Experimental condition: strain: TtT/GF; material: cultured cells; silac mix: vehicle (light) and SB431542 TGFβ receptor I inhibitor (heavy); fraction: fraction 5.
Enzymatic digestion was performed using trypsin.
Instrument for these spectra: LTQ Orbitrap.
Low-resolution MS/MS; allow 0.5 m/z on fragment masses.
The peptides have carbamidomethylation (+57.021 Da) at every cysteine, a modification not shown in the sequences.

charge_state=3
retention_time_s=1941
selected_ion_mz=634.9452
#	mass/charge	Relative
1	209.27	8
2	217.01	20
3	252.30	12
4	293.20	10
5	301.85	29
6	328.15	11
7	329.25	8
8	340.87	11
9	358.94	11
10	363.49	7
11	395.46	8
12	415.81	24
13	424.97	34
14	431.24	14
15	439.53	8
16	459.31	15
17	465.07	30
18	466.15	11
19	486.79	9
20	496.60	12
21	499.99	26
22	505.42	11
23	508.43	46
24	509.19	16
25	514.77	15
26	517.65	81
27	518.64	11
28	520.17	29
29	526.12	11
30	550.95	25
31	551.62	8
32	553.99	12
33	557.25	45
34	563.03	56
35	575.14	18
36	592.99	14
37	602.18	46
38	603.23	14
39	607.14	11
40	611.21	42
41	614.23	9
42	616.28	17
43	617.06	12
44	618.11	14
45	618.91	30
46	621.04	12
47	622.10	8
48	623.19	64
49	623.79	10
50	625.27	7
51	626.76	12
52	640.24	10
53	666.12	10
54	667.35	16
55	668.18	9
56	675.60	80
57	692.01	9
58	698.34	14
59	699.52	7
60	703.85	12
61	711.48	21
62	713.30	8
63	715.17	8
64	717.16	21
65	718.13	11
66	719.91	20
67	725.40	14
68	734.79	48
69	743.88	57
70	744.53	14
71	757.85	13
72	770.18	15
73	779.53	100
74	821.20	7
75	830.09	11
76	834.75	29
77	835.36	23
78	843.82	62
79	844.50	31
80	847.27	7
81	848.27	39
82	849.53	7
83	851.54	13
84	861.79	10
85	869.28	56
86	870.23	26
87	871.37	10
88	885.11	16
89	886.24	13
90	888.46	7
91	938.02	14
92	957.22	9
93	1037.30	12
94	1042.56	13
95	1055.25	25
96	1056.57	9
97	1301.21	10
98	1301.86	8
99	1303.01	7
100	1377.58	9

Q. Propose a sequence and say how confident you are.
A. SEEAHAEDSVMDHHFR(+6.02) [99%]

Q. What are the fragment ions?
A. 217.01: b2+ | 328.15: y2+ | 424.97: y6++ | 465.07: y3+ | 466.15: y3+ iso1 | 517.65: y8++ | 526.12: a5+ or b14+++ | 553.99: b5+ | 563.03: y14+++ | 575.14: y9++ or b15+++ | 602.18: y4+ | 603.23: y4+ iso1 | 607.14: b6-H2O+ | 625.27: b6+ | 675.60: y11++ | 717.16: y5+ | 718.13: y5+ iso1 | 719.91: b13++ | 743.88: y12++ | 779.53: y13++ | 843.82: y14++ | 848.27: y6+ | 861.79: b15++ | 869.28: b8+ | 870.23: b8+ iso1 | 1055.25: b10+ | 1301.21: b12+

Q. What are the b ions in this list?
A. b2, b5, b6, b8, b10, b12, b13 and b15.

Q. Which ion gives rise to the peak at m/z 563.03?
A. m/z 563.03 represents y14+++, namely the last 14 residues (EAHAEDSVMDHHFR), charge 3+.